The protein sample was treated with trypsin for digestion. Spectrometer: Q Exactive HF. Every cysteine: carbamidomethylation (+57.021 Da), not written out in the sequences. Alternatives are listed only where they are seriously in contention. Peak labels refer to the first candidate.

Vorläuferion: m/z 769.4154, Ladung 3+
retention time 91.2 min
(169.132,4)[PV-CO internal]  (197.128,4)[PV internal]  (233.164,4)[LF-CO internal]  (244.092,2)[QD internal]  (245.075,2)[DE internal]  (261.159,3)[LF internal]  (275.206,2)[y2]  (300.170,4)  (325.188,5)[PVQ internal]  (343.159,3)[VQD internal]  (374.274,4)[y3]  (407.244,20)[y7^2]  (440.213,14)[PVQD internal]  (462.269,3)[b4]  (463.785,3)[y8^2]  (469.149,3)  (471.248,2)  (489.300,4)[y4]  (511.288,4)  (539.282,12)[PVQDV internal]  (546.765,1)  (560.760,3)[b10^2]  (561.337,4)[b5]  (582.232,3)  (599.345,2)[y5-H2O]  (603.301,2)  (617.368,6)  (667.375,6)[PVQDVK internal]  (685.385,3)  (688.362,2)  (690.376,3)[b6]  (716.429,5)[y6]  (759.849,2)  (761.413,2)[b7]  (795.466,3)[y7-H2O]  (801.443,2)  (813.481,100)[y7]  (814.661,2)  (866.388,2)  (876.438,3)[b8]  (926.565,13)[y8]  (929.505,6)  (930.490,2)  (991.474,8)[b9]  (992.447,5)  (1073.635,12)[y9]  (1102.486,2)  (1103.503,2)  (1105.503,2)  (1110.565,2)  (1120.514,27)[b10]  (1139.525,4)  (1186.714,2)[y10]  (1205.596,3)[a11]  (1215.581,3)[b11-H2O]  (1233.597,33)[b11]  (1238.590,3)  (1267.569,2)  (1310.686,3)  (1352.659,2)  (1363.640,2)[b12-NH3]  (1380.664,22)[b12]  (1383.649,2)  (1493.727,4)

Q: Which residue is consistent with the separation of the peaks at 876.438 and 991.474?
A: The interval measures 115.036 and matches aspartate (D), residue mass 115.027.

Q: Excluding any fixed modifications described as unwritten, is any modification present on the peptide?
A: No modification to report.

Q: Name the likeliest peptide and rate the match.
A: KLGYVEADDELFIPVQDVKK
Confidence in the match: 99%

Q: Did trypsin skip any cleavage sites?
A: n = 2; after K1 and K19.